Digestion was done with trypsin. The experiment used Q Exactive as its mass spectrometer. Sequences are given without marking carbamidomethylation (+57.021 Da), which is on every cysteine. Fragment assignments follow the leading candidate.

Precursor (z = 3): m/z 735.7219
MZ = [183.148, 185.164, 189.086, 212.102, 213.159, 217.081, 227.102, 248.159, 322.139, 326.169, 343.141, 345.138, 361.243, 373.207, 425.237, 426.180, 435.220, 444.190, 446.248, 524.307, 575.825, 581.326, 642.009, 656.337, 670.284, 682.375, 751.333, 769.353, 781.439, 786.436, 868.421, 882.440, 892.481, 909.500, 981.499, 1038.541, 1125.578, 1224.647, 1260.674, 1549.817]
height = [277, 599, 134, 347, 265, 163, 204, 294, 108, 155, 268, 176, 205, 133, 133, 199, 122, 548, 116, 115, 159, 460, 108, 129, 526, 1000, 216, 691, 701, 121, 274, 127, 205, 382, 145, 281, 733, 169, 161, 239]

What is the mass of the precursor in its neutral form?
First m/z − 1.00728, then × 3: 2204.144 Da.

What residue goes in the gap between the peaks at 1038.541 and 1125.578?
A residue mass of 87.032, that of serine (S), matches the observed gap of 87.037.

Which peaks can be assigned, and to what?
ion	m/z
a2	185.164
internal SE-CO	189.086
internal PN	212.102
b2	213.159
internal SE	217.081
internal PE	227.102
y2	248.159
internal TGY	322.139
internal PEV	326.169
internal PNM	343.141
internal SEQ	345.138
y3	361.243
internal PEVV	425.237
internal TGYL	435.220
internal PNMT	444.190
y8-H2O++	446.248
y4	524.307
y5	581.326
b6	656.337
internal PNMTPE	670.284
y6	682.375
y7	781.439
b8	882.440
y8-NH3	892.481
y8	909.500
b9	981.499
y9	1038.541
y10	1125.578
y11	1224.647
y14	1549.817

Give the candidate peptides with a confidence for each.
LVPNMTPEVVSEQVTGYLTK (confident)

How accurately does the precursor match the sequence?
Error in ppm: +1.8 (calculated m/z 735.7206).

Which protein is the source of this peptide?
Cytosolic non-specific dipeptidase (CNDP2, A0A8C0LZG9), residues 344 to 363.